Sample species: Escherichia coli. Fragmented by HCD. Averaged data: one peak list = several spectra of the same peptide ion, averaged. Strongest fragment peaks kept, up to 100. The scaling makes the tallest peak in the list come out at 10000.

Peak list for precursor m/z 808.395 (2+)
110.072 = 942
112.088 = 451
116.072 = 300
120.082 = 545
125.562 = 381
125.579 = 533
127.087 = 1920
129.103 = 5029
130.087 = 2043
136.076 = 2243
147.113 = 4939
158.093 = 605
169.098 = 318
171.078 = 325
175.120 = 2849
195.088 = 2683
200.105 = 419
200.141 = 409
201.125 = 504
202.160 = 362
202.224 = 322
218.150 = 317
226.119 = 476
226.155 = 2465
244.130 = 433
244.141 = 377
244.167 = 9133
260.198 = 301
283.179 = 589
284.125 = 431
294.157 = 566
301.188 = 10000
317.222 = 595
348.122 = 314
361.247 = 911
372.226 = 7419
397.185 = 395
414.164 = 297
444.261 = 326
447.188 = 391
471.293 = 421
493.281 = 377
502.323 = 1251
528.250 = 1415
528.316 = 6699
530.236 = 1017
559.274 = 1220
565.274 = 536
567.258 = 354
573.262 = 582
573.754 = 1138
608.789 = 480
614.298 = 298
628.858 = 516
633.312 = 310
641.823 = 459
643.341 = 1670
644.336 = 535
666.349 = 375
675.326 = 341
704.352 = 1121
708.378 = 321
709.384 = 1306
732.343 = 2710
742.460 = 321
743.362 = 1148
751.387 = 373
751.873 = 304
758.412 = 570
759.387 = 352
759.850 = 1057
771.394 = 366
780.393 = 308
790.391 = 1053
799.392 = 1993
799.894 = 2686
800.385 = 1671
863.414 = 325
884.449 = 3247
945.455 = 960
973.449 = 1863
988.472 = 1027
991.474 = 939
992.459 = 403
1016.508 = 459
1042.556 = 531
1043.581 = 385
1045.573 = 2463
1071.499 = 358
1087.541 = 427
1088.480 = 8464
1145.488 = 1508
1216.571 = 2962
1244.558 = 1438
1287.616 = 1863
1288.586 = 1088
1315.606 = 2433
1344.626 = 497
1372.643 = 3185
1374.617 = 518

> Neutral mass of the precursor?
The expression (m/z − 1.00728) × 2 evaluates to 1614.775 Da.

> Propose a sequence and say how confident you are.
GGPGSRGFP(diox)GADGVAGPK 98%

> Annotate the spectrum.
y(1) +K at 147.113, y(2) +P at 244.167, y(3) +G at 301.188, y(4) +A at 372.226, y(5) +V at 471.293, y(6) +G at 528.316, y(7) +D at 643.341, y(9) +GA at 771.394, b(11) at 973.449, b(12) +D at 1088.480, b(13) +G at 1145.488, b(14) +V at 1244.558, b(15) +A at 1315.606, b(16) +G at 1372.643, y(1)-H2O at 129.103, y(1)-NH3 at 130.087, y(2)-H2O at 226.155, y(3)-H2O at 283.179, a(11) at 945.455, a(14) at 1216.571, a(15) at 1287.616, a(16) at 1344.626, precursor-H2O 2+ at 799.392, precursor-NH3 2+ at 799.894, int AGP at 226.119, int SR at 244.141, imm. R-NH3 at 112.088, imm. F at 120.082, y(7) M+1 at 644.336, precursor-NH3 2+ M+1 at 800.385

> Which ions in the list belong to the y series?
y1, y2, y3, y4, y5, y6, y7 and y9.

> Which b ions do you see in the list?
b11, b12, b13, b14, b15 and b16.

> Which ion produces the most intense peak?
m/z 301.188 = y(3); the last 3 residues (GPK), charge 1+.

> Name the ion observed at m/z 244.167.
m/z 244.167, ion y(2), the last 2 residues (PK), charge 1+.